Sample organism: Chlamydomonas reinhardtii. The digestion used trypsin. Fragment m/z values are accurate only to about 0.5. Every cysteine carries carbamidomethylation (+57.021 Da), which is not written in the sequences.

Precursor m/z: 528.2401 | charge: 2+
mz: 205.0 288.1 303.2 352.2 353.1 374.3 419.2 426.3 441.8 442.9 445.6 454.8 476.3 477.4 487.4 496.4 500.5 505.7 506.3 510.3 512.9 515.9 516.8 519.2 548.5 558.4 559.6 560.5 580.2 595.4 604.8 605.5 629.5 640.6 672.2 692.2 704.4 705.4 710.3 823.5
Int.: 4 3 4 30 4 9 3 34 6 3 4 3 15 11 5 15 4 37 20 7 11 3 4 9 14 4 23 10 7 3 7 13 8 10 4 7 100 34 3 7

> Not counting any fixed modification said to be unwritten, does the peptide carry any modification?
Yes, oxidation on M3.

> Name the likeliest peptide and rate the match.
FGM[Oxidation]PMGPFR (confident, 99%)

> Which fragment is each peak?
y3 +PFR	419.2
y4 +G	476.3
y6 +PM	704.4
y7++ +M[Oxidation]	426.3
y8++ +G	454.8
b2 +FG	205.0
b3 +M[Oxidation]	352.2
b5 +PM	580.2
prec-H2O++	519.2
b3 13C	353.1
y6 13C	705.4

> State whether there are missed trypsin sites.
The peptide contains none.